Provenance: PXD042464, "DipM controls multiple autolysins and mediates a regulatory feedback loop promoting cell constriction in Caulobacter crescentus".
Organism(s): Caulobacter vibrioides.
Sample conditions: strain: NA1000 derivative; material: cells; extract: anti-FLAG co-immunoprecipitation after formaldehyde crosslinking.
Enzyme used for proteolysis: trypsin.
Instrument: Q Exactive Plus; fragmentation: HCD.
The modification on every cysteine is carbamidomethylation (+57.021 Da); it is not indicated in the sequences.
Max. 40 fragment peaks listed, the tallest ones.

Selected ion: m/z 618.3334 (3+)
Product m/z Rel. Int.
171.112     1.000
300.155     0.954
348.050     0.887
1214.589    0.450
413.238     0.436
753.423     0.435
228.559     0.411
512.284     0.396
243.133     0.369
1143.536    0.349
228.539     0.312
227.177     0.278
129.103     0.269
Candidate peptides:
* IGLELLASDGMGLAHDLK | 90%
Modifications: none | Chemical formula: C81H137N21O26S | Monoisotopic mass: 1851.9764 Da | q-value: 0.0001 | Protein: Orotidine 5'-phosphate decarboxylase (pyrF, B8GXJ5) | Protein positions: 35-52 | Organism: Caulobacter vibrioides | Stretches of unproven order: I1-G2, L3-E4, S8-M11, G12-A14, H15-K18
Matched peaks: {"512.284": "y4", "753.423": "y7", "1143.536": "y11", "1214.589": "y12", "171.112": "b2", "413.238": "b4", "129.103": "y1-H2O", "227.177": "internal LL", "243.133": "internal LE", "300.155": "internal GLE"}